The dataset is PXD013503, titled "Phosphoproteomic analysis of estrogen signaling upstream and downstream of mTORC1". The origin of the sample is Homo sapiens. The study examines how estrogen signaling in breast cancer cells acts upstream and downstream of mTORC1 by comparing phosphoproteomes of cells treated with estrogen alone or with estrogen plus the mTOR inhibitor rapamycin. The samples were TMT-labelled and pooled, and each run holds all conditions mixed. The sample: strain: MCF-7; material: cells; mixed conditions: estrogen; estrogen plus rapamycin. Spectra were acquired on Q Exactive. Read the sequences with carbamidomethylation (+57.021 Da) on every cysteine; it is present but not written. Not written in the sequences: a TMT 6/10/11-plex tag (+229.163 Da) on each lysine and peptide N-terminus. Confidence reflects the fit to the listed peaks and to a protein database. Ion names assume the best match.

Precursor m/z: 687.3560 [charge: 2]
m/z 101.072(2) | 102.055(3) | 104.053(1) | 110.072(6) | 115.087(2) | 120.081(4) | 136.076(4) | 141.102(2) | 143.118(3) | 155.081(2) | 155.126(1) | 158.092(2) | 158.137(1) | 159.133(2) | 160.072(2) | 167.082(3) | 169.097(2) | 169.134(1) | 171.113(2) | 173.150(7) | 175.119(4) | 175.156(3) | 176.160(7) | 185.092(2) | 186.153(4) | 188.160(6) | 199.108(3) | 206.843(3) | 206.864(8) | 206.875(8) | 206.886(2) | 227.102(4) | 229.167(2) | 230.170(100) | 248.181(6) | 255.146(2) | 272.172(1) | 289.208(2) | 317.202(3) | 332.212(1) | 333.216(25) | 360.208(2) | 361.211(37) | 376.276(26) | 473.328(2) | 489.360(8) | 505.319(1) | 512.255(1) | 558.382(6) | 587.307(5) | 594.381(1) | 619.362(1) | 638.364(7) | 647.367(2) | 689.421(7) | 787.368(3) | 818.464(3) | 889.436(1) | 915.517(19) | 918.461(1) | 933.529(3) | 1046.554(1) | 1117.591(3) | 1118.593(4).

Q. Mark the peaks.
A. 376.276 (y1 +K); 489.360 (y2 +I); 361.211 (b1 +M); 587.307 (b3 +PE); 558.382 (y3-H3PO4); 689.421 (y4-H3PO4); 818.464 (y5-H3PO4); 915.517 (y6-H3PO4); 333.216 (a1); 638.364 (precursor-H3PO4^2+); 102.055 (E immonium); 104.053 (M immonium); 230.170 (whole tag)

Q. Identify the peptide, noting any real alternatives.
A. MPEMS[+79.9663]IK [good, 90%]

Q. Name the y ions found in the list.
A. y1 and y2.

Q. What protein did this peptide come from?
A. Neuroblast differentiation-associated protein AHNAK (AHNAK, Q09666), residues 1441 to 1447.

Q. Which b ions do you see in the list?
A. b1 and b3.

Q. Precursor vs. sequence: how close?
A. By calculation the m/z is 687.3523, which means an error of +5.3 ppm.